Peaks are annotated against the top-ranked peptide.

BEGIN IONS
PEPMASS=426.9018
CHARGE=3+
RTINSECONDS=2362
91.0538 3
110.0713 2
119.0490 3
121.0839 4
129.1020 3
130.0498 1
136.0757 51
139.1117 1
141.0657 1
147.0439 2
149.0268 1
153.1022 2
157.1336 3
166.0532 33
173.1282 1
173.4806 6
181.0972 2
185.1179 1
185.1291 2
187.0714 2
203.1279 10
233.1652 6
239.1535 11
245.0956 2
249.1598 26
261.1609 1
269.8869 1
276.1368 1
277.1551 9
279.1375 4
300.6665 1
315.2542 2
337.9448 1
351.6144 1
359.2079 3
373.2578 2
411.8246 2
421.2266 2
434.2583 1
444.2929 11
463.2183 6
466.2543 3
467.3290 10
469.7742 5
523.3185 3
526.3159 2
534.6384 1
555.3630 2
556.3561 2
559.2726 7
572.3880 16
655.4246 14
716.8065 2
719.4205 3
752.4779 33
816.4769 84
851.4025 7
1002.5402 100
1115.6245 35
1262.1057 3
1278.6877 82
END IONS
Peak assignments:
136.0757  imm Y
157.1336  int LA-CO
185.1291  int LA
187.0714  int AD
245.0956  int PM[Oxidation]
249.1598  a2
276.1368  int M[Oxidation]K
277.1551  b2
373.2578  y3
421.2266  p-NH3+++
434.2583  y8-CH4SO++
444.2929  y4
463.2183  b4
466.2543  y8++
555.3630  y5-NH3
572.3880  y5
655.4246  y6-CH4SO
719.4205  y6
752.4779  y7-CH4SO
816.4769  y7
1002.5402  y9
1115.6245  y10
1278.6877  p
Top hit: YLADPM[Oxidation]KARVV (prob. 99%)
PTMs: oxidation on M6
Monoisotopic mass: 1277.6802 Da
Cleavages seen: 8 of 10
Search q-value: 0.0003
Protein: Signal recognition particle 9 kDa protein (SRP9, P49458)
Residues: 18-28
Species: Homo sapiens
Neutral mass: 1277.684 Da

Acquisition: The biological material was derived from Homo sapiens. No protease step here; the peptides were measured undigested. Instrument = Orbitrap Fusion.